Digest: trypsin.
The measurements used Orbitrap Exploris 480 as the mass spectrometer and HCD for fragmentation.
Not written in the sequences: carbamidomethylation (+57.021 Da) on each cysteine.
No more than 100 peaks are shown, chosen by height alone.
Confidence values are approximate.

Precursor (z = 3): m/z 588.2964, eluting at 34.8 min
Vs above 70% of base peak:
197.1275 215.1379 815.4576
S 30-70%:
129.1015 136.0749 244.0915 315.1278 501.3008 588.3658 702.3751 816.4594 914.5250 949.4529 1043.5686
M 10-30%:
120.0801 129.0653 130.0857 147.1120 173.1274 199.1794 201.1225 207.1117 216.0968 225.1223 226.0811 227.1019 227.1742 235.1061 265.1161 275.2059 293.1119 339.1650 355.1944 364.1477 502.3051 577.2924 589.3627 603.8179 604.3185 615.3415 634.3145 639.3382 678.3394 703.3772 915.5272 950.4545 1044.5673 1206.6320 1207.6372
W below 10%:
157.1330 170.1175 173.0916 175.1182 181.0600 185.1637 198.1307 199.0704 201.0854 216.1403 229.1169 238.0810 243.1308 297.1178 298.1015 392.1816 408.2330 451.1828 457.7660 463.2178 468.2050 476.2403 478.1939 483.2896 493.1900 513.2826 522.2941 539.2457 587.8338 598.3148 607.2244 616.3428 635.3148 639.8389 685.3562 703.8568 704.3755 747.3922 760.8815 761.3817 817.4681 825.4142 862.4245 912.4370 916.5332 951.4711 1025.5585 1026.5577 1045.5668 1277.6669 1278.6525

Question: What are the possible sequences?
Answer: EINEAYEVLSNPEKK (very strong, 99%)

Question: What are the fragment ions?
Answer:
mz,ion
147.1120,y1
275.2059,y2
501.3008,y4
615.3415,y5
702.3751,y6
815.4576,y7
408.2330,y7(2+)
914.5250,y8
457.7660,y8(2+)
1043.5686,y9
1206.6320,y10
603.8179,y10(2+)
1277.6669,y11
639.3382,y11(2+)
703.8568,y12(2+)
760.8815,y13(2+)
243.1308,b2
129.1015,y1-H2O
130.0857,y1-NH3
483.2896,y4-H2O
598.3148,y5-NH3
1025.5585,y9-H2O
513.2826,y9-H2O(2+)
225.1223,b2-H2O
339.1650,b3-H2O
468.2050,b4-H2O
539.2457,b5-H2O
215.1379,a2
173.0916,EA-CO internal
173.1274,LS-CO internal
201.0854,EA internal
201.1225,LS internal
207.1117,AY-CO internal
216.0968,NE-CO internal
226.0811,NE-H2O internal
227.1019,PE internal
229.1169,EV internal
235.1061,AY internal
244.0915,NE internal
265.1161,YE-CO internal
293.1119,YE internal
297.1178,NEA-H2O internal
315.1278,NEA internal
355.1944,PEK internal
364.1477,EAY internal
392.1816,YEV internal
463.2178,AYEV internal
478.1939,NEAY internal
493.1900,EAYE internal
136.0749,imm. Y
216.1403,a2 iso1
502.3051,y4 iso1
604.3185,y10(2+) iso1
616.3428,y5 iso1
639.8389,y11(2+) iso1
703.3772,y6 iso1
704.3755,y6 iso2
761.3817,y13(2+) iso1
816.4594,y7 iso1
817.4681,y7 iso2
915.5272,y8 iso1
916.5332,y8 iso2
1026.5577,y9-H2O iso1
1044.5673,y9 iso1
1045.5668,y9 iso2
1207.6372,y10 iso1

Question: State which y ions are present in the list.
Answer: y1, y2, y4, y5, y6, y7, y8, y9, y10, y11, y12 and y13.

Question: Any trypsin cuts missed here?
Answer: Uncut after K14; total 1.

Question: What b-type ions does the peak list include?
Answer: b2.

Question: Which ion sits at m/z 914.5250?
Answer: That peak, m/z 914.5250, is y8: the last 8 residues (VLSNPEKK), charge 1+.